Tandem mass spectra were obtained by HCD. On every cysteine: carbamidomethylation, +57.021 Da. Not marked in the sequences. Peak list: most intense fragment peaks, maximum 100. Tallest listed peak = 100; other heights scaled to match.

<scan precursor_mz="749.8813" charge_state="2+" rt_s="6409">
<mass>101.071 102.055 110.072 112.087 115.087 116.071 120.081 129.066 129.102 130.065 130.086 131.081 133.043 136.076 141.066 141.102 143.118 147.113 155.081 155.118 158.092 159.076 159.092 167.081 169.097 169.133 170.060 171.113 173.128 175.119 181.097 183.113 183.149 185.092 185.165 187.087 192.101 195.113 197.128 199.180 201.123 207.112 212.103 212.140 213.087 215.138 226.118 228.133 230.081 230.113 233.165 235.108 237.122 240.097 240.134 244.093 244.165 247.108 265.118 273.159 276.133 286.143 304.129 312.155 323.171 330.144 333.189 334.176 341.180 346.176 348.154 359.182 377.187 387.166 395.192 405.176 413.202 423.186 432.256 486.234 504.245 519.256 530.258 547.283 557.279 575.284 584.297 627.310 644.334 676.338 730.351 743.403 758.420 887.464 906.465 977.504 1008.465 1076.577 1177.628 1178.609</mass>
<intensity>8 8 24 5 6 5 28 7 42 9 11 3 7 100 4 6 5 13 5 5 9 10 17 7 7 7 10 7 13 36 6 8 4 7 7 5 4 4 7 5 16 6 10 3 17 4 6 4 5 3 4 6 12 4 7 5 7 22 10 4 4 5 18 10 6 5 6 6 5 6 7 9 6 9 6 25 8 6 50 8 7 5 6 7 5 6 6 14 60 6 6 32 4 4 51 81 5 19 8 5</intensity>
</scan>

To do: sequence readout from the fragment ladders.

Precursor m/z = 749.8813, charge = 2+, neutral mass = 1497.748 Da.

The y ions, taken from the C-terminus, build up from water plus a proton (19.018):
y1 175.119: +156.101 = R
y3 333.189: +158.070 = a gap that could be A + S, or G + T
y4 432.256: +99.067 = V
y5 547.283: +115.027 = D
y6 644.334: +97.051 = P
y7 743.403: +99.069 = V
y8 906.465: +163.062 = Y
y9 977.504: +71.039 = A
y10 1076.577: +99.073 = V
y11 1177.628: +101.051 = T
From the final y ion to the full peptide (MH+): 321.13 = an open gap

b ladder, read from the N-terminal end, beginning with a proton (1.007):
b2 159.076: +158.069 = a gap that could be A + S, or G + T
b4 423.186: +264.110 = a gap that could be T + Y

From b 159.076, y 1177.628 and the neutral mass: 163.06 = Y

Together the steps give [158.069]YTVAYVPDV[158.070]R, with each open stretch written as its mass.

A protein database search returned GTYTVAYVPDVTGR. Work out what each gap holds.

- GT: calculated 158.069, observed 158.069
- TG: calculated 158.069, observed 158.070
Total: 1497.746 Da calculated, 1497.748 Da from the precursor.

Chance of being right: 0.99
Fragment ions:
136.076,imm. Y
977.504,y9
644.334,y6
906.465,y8
432.256,y4
175.119,y1
743.403,y7
405.176,b4-H2O
247.108,int(TY-H2O)
1076.577,y10
304.129,b3-H2O
213.087,int(PD)
201.123,int(TV)
627.310,y6-NH3
173.128,int(TV-CO)
237.122,int(TY-CO)
159.076,b2
312.155,int(VPD)
265.118,int(TY)
158.092,y1-NH3
183.113,int(TV-H2O)
1177.628,y11
413.202,int(PDVT)
185.092,int(PD-CO)
197.128,int(VP)
169.133,int(VP-CO)
504.245,b5-H2O
547.283,y5
171.113,int(VA)
395.192,a4
334.176,int(VAY)
423.186,b4
575.284,b6-H2O
333.189,y3
207.112,int(AY-CO)
235.108,int(AY)
530.258,y5-NH3
143.118,int(VA-CO)
112.087,imm. R-NH3
141.066,b2-H2O
131.081,a2